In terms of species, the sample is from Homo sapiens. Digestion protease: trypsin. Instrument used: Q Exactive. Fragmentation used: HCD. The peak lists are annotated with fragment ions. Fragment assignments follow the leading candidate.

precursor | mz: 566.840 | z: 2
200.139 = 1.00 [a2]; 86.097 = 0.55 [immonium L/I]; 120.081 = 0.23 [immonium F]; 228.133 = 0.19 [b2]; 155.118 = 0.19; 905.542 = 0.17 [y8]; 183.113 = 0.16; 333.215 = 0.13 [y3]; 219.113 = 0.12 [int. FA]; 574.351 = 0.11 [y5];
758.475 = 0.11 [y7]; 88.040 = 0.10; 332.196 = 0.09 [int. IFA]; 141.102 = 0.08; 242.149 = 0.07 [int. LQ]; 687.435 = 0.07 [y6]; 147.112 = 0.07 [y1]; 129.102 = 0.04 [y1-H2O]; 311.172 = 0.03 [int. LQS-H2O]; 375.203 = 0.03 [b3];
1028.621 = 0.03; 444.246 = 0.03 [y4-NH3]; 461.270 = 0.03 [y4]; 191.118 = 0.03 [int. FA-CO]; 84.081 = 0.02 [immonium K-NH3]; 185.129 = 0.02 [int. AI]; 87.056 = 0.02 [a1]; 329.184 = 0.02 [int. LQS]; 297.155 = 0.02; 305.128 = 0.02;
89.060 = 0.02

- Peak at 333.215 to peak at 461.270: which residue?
  Gap: 128.055 | Match: glutamine (Q) | Residue mass: 128.059

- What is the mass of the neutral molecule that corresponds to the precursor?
  M = (m/z − 1.00728) × 2 = 1131.665 Da.

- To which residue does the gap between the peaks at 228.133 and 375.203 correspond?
  The distance between the peaks is 147.070, which fits the residue mass of phenylalanine (F), 147.068.

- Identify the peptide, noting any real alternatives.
  1. NIFAILQSVK	99%